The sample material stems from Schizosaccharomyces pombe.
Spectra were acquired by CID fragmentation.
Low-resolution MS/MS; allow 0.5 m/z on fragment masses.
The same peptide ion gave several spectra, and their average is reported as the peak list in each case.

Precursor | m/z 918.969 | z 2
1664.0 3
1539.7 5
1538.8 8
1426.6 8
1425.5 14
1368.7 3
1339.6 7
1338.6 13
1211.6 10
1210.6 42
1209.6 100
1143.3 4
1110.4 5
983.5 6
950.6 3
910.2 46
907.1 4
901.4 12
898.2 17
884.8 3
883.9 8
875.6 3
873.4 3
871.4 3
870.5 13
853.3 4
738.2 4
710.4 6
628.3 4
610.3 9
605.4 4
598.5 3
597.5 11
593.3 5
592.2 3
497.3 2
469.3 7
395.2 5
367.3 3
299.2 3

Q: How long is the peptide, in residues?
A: Residues: 15.

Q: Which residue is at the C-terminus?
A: That is arginine (R).

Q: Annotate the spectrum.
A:
y(3): 469.3
y(4): 597.5
y(5): 710.4
y(6): 870.5
y(7): 983.5
y(9): 1209.6
y(9)^2: 605.4
y(10): 1338.6
y(11): 1425.5
y(12): 1538.8
b(3): 299.2
b(6): 628.3
b(12): 1368.7
b(4)-NH3: 395.2
b(6)-H2O: 610.3
b(9)-NH3: 950.6
b(10)-NH3: 1110.4
parent-H2O^2: 910.2
y(4) M+1: 598.5
y(6) M+1: 871.4
y(9) M+1: 1210.6
y(10) M+1: 1339.6
y(11) M+1: 1426.6
y(12) M+1: 1539.7

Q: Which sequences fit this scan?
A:
1. QGILSEPELC(cam)IQFFR (confidence 99%)